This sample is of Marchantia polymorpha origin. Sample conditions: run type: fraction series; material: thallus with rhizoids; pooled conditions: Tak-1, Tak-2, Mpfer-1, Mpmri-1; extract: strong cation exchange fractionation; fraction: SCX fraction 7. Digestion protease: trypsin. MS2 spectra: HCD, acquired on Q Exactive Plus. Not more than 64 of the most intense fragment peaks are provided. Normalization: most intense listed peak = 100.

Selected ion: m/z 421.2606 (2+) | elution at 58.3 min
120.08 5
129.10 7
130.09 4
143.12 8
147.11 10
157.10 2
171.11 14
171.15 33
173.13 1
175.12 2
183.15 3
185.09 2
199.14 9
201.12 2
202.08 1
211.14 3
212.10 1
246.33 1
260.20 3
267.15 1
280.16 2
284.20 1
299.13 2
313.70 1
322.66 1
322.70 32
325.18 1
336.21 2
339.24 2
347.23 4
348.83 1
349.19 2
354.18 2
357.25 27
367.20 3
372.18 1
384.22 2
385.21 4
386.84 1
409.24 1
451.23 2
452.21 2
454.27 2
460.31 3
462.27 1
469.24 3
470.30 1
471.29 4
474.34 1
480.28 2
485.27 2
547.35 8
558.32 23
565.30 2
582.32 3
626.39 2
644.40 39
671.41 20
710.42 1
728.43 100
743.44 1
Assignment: IGLSNPLK, probability 0.99
Elemental formula: C38H68N10O11 | Mass error: -0.3 ppm | Bond coverage: 7 of 7 | Precursor neutral mass: 840.507 Da
Peaks accounted for: 129.10 y_1-H2O | 130.09 y_1-NH3 | 143.12 a_2 | 147.11 y_1 | 171.11 b_2 | 173.13 internal-LS-CO | 183.15 internal-PL-CO | 201.12 internal-LS | 202.08 internal-SN | 211.14 internal-PL | 212.10 internal-NP | 260.20 y_2 | 284.20 b_3 | 299.13 internal-SNP | 336.21 y_6^2+ | 339.24 y_3-H2O | 357.25 y_3 | 372.18 internal-GLSN | 454.27 y_4-NH3 | 471.29 y_4 | 485.27 b_5 | 558.32 y_5 | 565.30 b_6-NH3 | 582.32 b_6 | 671.41 y_6 | 710.42 y_7-H2O | 728.43 y_7
Probably mixed in: VVPSLSLK/2 at m/z 421.77, with 199.14 b_2 | 347.23 y_3 | 460.31 y_4 | 547.35 y_5 | 644.40 y_6